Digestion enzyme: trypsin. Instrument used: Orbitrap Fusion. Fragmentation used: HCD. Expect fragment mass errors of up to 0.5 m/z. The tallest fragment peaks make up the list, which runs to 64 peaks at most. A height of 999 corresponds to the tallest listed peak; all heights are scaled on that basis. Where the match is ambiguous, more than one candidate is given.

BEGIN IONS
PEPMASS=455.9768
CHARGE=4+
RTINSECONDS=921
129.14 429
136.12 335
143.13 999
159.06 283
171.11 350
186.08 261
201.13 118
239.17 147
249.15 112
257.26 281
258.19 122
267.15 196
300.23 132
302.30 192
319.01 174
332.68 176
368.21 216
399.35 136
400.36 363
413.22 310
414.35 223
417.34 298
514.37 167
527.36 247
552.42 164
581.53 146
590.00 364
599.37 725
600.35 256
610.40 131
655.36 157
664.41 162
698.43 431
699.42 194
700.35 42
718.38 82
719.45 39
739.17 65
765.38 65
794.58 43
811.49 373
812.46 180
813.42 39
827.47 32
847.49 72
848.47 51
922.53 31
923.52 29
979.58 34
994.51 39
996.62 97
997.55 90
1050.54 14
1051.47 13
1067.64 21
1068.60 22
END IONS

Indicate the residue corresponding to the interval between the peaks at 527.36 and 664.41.
Here the gap is 137.05, a match for histidine (H) with its residue mass of 137.06.

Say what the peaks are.
- 417.34: y4
- 302.30: y5++
- 718.38: y6
- 847.49: y7
- 994.51: y8
- 527.36: b4
- 664.41: b5
- 332.68: b5++
- 827.47: b6
- 552.42: b8++
- 129.14: a1
- 399.35: b3 or y4-H2O
- 136.12: imm. Y
- 159.06: imm. W
- 719.45: y6 13C

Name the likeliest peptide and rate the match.
RIEQHYFEDWGKGR - 0.99

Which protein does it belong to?
Metaxin-2 (Mtx2, O88441), residues 248 to 261.

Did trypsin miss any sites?
Yes, 2; the enzyme did not cut after R1 and K12.

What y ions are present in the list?
y4, y5, y6, y7 and y8.

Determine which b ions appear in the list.
b4, b5, b6 and b8.